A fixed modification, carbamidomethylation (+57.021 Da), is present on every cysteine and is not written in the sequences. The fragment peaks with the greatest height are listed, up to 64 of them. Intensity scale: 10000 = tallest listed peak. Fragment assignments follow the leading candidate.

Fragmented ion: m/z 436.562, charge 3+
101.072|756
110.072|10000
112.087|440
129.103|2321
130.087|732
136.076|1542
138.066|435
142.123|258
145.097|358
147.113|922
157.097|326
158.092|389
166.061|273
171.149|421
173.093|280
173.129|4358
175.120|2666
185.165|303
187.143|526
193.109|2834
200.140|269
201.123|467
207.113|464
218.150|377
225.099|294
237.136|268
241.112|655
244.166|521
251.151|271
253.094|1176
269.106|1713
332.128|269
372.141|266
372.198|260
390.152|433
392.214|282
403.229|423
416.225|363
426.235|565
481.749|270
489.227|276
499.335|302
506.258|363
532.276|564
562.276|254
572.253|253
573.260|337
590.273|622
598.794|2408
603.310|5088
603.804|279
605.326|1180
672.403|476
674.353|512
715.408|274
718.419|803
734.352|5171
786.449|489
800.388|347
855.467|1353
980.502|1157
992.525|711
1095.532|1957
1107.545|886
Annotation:
110.072	imm. H
129.103	y1-H2O
130.087	y1-NH3
147.113	y1
173.129	a2
200.140	y2-H2O
201.123	b2
218.150	y2
390.152	internal DHH
392.214	y4
489.227	y5-NH3
506.258	y5
562.276	a5
572.253	b5-H2O
590.273	b5
605.326	y6
718.419	y7
855.467	y8
992.525	y9
1107.545	y10
Candidates:
#1 TVDHHIVNSSAK (high, 99%)
PTMs: none
Formula: C55H90N18O19
Theoretical neutral mass: 1306.6630 Da
Intensity explained: 41%
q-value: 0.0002
Protein: RloB domain-containing protein (SRIMR7_20870, A0ABY3Z516)
Protein's organism: Streptomyces rimosus
Precursor neutral mass: 1306.664 Da
Residues whose order the peaks leave open: T1-V2

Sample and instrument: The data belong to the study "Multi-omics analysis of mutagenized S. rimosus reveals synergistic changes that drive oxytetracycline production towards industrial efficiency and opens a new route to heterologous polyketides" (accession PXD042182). Sampled organism(s): Streptomyces rimosus subsp. rimosus. The sample: material: cells. The protein sample was treated with trypsin for digestion. Instrument for these spectra: Q Exactive HF. Where isotope peaks gave a fragment's charge, it was converted to its singly charged m/z.